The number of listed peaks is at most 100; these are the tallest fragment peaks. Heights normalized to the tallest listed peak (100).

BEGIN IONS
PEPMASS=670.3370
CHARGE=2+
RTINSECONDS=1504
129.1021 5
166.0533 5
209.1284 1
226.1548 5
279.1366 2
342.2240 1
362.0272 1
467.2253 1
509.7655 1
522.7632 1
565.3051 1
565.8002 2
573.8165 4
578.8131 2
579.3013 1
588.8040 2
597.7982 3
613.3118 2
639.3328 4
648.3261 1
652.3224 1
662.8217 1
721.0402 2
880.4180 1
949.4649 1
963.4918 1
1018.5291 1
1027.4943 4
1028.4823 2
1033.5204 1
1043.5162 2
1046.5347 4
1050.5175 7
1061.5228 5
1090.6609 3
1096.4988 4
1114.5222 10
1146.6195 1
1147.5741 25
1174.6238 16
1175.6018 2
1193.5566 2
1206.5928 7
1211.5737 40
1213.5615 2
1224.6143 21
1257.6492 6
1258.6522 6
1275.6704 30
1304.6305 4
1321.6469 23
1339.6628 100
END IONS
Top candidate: KPSFTRENTLM[Oxidation] (0.99)
Chemical formula: C57H94N16O19S | Monoisotopic mass: 1338.6602 Da | Protein: NADH-ubiquinone oxidoreductase chain 4 (MT-ND4, P03905) | Location: 427-437 | Organism: Homo sapiens
Fragment matches:
  1339.6628 parent
  1211.5737 y10
  1147.5741 y10-CH4SO
  1174.6238 b10
  1114.5222 y9
  1050.5175 y9-CH4SO
  226.1548 b2
  166.0533 y1
  1096.4988 y9-H2O
  1027.4943 y8
  578.8131 b10-H2O++
  1193.5566 y10-H2O
  1043.5162 b9-H2O
  279.1366 y2
  522.7632 b9-NH3++
  880.4180 y7
  579.3013 b10-NH3++
  963.4918 y8-CH4SO
  209.1284 b2-NH3
  1146.6195 a10

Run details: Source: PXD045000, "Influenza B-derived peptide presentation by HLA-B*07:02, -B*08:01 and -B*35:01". The biological source of the sample is Homo sapiens. Experimental condition: strain: C1R.B*07:02; material: B-lymphoblastoid cells; genotype: transfected with HLA-B*07:02; treatment: uninfected; extract: HLA class I peptides immunopurified with W6/32 antibody; fraction: pool 5. No protease step here; the peptides were measured undigested. Acquisition was done on Q Exactive.